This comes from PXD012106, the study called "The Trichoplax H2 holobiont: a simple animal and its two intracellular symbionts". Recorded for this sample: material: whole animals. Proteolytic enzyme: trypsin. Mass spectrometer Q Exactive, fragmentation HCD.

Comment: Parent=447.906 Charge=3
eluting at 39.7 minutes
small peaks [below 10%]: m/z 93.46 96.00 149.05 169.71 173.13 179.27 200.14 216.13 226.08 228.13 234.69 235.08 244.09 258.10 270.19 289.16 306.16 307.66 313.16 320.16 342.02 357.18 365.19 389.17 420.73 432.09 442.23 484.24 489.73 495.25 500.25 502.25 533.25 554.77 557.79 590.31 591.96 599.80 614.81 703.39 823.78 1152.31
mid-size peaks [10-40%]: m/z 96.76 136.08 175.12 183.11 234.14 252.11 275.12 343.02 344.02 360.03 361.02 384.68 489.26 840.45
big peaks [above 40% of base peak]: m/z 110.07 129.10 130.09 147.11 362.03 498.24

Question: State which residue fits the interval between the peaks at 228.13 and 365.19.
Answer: Measured gap 137.06 versus residue mass 137.06: a match to histidine (H).

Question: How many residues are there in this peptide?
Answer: 11 residues.

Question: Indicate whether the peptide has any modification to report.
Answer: No modifications to list.

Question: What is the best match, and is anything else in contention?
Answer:
* INHHHLENISK | 0.99

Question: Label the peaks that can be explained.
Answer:
m/z 110.07: imm(H)
m/z 129.10: y(1)-18
m/z 130.09: y(1)-17
m/z 147.11: y(1)
m/z 200.14: a(2)
m/z 216.13: y(2)-18
m/z 226.08: int. EN-18
m/z 228.13: b(2)
m/z 234.14: y(2)
m/z 244.09: int. EN
m/z 252.11: int. NH
m/z 275.12: int. HH
m/z 320.16: b(5)^2
m/z 357.18: int. LEN
m/z 365.19: b(3)
m/z 389.17: int. NHH
m/z 420.73: y(7)^2
m/z 442.23: precursor-17^3
m/z 484.24: b(4)-18
m/z 489.26: y(8)^2
m/z 489.73: b(8)-17^2
m/z 498.24: b(8)^2
m/z 502.25: b(4)
m/z 557.79: y(9)^2
m/z 590.31: y(5)
m/z 614.81: y(10)^2
m/z 703.39: y(6)
m/z 840.45: y(7)

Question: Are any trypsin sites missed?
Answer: Zero missed sites.

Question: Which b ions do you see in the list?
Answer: b2, b3, b4, b5 and b8.

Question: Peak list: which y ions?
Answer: y1, y2, y5, y6, y7, y8, y9 and y10.

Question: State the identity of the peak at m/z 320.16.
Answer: Peak m/z 320.16 -> b(5)^2: the first 5 residues (INHHH), charge 2+.